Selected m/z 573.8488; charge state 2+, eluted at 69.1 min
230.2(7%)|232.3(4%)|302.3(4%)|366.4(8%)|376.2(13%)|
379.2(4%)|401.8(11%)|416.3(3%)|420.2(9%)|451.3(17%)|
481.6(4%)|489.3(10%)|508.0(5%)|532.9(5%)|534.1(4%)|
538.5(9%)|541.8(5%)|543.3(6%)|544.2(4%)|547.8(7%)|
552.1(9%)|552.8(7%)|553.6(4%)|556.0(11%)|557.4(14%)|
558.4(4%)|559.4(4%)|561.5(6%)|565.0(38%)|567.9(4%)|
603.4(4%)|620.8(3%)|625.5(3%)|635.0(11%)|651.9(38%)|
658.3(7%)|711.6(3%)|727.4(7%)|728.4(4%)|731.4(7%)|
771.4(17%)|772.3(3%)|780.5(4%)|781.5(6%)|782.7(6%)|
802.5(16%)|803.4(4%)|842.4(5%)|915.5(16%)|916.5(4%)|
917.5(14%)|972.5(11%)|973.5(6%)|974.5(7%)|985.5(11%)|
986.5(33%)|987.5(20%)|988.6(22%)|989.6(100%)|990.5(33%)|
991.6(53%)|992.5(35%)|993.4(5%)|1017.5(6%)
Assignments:
mz,ion
232.3,y2
416.3,y4
658.3,y6
771.4,y7
376.2,b1
489.3,b2
603.4,b3
731.4,b4
802.5,b5
915.5,b6
972.5,b7
565.0,precursor-H2O^2+
772.3,y7 isotope
803.4,b5 isotope
916.5,b6 isotope
973.5,b7 isotope
Likeliest peptide: [TMTpro]-ALNQALGR (high, 90%)
Modifications: a TMTpro tag on the N-terminus
Monoisotopic mass: 1145.6841 Da
Mass error: -1.0 ppm
Share of listed intensity explained: 21%
Backbone bonds with an ion: 7 of 7
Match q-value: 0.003
Measured neutral mass: 1145.683 Da

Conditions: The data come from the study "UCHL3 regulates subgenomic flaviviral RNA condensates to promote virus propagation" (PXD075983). In terms of species, the sample is from Homo sapiens. Sample details: strain: HEK293; material: streptavidin pulldown of cell lysate; extract: biotinylated proteins (BASU proximity labelling, streptavidin enrichment); mixed conditions: ZIKV sfRNA-BoxB or control RNA motif, Zika virus or mock infection. Protein digestion was performed with trypsin. Acquired on Q Exactive HF with CID. Fragment tolerance: 0.5 m/z.